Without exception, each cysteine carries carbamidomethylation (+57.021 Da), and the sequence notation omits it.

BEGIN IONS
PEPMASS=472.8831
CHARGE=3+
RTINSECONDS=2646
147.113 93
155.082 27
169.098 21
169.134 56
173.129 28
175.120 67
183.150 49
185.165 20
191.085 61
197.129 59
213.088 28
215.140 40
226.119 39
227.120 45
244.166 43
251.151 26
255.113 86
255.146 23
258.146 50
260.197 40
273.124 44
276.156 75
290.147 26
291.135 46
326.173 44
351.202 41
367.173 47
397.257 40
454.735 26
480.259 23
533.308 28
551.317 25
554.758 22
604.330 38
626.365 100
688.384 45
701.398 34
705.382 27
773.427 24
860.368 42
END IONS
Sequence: M(ox)APGALGGGHFDDR
Reliability: low, 60%
Close rivals: something else - low, 40%
Fragment assignments: 175.12 y1; 290.15 y2; 860.37 y8; 273.12 y2-NH3; 155.08 b2-CH4SO; 191.09 a2

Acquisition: The specimen is from Bombyx mori. Recorded for this sample: material: whole animal; time: pupa, day 3 post-pupation; stage: pupa. The proteins were cleaved with trypsin. The mass spectrometer used was Orbitrap Exploris 480, with HCD as the fragmentation method.